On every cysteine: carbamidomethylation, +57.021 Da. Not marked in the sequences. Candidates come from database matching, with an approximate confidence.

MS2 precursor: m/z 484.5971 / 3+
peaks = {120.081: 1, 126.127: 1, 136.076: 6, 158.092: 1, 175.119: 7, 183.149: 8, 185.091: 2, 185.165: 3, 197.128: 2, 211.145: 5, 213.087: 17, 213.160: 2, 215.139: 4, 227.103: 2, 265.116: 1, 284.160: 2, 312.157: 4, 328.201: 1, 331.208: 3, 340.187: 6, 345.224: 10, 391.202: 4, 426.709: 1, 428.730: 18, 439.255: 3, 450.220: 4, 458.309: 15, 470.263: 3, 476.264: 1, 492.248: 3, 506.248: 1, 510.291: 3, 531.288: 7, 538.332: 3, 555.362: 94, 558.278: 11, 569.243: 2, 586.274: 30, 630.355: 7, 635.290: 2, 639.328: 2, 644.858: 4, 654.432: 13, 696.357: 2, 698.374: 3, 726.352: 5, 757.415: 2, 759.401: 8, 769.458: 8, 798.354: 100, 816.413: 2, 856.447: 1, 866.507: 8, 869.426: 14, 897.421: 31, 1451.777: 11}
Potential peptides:
* YERHPDVPLGIR 99%
PTMs: none
Monoisotopic mass: 1450.7681 Da
Mass error: +0.9 ppm
Explained intensity: 79%
Cleavages seen: 8 of 11
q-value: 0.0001
Annotated peaks: 175.119 = y1 | 345.224 = y3 | 458.309 = y4 | 555.362 = y5 | 654.432 = y6 | 769.458 = y7 | 866.507 = y8 | 644.858 = y11(2+) | 586.274 = b4 | 798.354 = b6 | 897.421 = b7 | 158.092 = y1-NH3 | 328.201 = y3-NH3 | 538.332 = y5-NH3 | 569.243 = b4-NH3 | 265.116 = a2 | 558.278 = a4 | 869.426 = a7 | 1451.777 = parent | 183.149 = PL-CO internal | 185.091 = PD-CO internal | 197.128 = VP internal | 211.145 = PL internal | 213.087 = PD internal | 312.157 = PDV internal | 506.248 = RHPD internal | 136.076 = Y immonium

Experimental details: Species listed for the study: Spodoptera frugiperda and Trichoplusia ni. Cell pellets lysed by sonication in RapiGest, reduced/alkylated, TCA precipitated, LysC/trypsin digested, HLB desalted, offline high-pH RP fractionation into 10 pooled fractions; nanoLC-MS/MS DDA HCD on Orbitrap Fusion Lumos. Experimental condition: strain: High Five; material: cells; extract: tryptic peptides, high pH reversed-phase prefractionated; method: MaxQuant Andromeda peak list, HCD FTMS. For digestion, trypsin was used. Note that fragments of known charge are reported as if singly charged.